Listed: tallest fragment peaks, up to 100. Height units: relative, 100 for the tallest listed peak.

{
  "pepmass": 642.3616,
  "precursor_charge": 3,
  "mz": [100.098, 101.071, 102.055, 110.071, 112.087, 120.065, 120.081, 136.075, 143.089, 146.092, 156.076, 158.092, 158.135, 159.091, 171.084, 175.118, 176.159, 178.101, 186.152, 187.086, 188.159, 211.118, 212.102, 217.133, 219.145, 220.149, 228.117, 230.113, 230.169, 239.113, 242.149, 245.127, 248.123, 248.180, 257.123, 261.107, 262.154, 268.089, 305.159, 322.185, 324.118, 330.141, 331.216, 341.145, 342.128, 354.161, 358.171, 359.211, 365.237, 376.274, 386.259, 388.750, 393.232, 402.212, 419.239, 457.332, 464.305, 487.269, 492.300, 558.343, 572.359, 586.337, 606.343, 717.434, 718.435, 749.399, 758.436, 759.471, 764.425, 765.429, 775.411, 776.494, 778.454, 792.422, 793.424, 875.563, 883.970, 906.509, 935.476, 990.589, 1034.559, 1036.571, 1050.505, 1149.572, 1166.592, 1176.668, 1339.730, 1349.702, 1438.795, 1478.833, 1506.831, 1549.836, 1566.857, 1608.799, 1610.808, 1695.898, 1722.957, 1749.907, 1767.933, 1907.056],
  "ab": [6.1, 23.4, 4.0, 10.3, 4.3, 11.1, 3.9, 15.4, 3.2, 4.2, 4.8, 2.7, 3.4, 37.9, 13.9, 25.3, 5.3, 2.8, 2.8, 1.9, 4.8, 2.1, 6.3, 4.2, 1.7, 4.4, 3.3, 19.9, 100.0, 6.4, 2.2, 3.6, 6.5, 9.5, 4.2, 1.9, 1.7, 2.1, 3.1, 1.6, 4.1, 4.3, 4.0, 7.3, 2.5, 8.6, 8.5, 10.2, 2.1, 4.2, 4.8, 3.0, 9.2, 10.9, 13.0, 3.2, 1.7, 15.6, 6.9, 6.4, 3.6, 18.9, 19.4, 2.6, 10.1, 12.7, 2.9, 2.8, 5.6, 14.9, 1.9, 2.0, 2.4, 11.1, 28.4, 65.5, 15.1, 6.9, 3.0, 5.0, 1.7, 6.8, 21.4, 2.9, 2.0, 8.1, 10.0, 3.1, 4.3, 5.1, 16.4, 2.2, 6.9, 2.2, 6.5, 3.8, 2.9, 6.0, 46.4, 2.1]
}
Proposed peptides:
1) [TMT6plex]-EQVYWDVK[TMT6plex]PFR (confidence 99%)
Modified residues: a TMT 6/10/11-plex tag on the N-terminus and a TMT 6/10/11-plex tag on K8
Monoisotopic mass: 1924.0613 Da
Error: +0.9 ppm
Backbone bonds with an ion: 10 of 10
Annotated peaks: 101.071 [Q immonium] | 102.055 [E immonium] | 112.087 [R-NH3 immonium] | 120.081 [F immonium] | 136.075 [Y immonium] | 158.092 [y1-NH3] | 159.091 [W immonium] | 175.118 [y1] | 230.169 [whole tag] | 305.159 [y2-NH3] | 322.185 [y2] | 331.216 [a1] | 359.211 [b1] | 388.750 [y4++] | 402.212 [y3-NH3] | 419.239 [y3] | 487.269 [b2] | 558.343 [a3] | 572.359 [int(DVK[TMT6plex])] | 586.337 [b3] | 749.399 [b4] | 758.436 [int(WDVK[TMT6plex])] | 759.471 [y4-NH3] | 775.411 [y10-NH3++] | 776.494 [y4] | 875.563 [y5] | 935.476 [b5] | 990.589 [y6] | 1050.505 [b6] | 1149.572 [b7] | 1176.668 [y7] | 1339.730 [y8] | 1438.795 [y9] | 1478.833 [a8] | 1506.831 [b8] | 1549.836 [y10-NH3] | 1566.857 [y10]

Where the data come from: Sample species: Nematostella vectensis. Mesoglea decellularized with N-lauryl-sarcosinate and water washes; proteins solubilized in 1 M DTT at 90 °C, TCA precipitated, SP3 trypsin digestion, TMT10plex labelling pooled as TMT9plex, offline high pH RP fractionation, LC-MS/MS on Q Exactive. Experimental condition: material: decellularized mesoglea (extracellular matrix). The protease used was trypsin. MS instrument: Q Exactive.